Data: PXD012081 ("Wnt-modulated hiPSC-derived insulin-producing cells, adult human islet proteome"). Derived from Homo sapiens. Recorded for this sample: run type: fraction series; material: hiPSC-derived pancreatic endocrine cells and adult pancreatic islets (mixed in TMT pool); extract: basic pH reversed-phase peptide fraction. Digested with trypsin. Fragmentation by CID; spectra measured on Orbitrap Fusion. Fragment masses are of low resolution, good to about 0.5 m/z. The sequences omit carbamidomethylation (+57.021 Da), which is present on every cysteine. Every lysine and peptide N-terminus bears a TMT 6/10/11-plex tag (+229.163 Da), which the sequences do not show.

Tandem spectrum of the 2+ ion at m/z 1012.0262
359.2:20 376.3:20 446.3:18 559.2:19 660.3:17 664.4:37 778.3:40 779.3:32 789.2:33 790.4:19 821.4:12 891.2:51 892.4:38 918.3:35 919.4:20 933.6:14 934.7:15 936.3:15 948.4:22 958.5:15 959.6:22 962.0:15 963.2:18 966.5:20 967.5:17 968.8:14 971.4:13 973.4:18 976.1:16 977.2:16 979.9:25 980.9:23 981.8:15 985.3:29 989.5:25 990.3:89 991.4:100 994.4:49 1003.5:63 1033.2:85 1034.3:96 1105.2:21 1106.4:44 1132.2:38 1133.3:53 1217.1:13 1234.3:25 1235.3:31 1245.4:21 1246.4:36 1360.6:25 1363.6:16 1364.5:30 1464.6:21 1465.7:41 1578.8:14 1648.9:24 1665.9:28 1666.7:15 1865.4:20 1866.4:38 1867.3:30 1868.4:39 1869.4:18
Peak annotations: b1 or y1-NH3 = 359.2; y1 = 376.3; b2 = 446.3; b3 = 559.2; b4 = 660.3; y3 = 664.4; y4 = 778.3; b5 = 789.2; b5 13C = 790.4; y5 = 891.2; b6 = 918.3; b6 13C = 919.4; y6-NH3 = 973.4; y6 = 990.3; b7 = 1033.2; y7 = 1105.2; b8 = 1132.2; y8 = 1234.3; b9 = 1245.4; y9 = 1363.6; y10 = 1464.6
Candidates, best first:
1. ESLTEEDVLNCQK 0.99
Modified residues: only the fixed ones; Elemental formula: C79[13C]8H145N19[15N]2O31S; Theoretical neutral mass: 2022.0345 Da; Share of listed intensity explained: 35%; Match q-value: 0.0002; From protein: Integrator complex subunit 13 (INTS13, Q9NVM9); Position in protein: 484-496; Observed mass: 2022.038 Da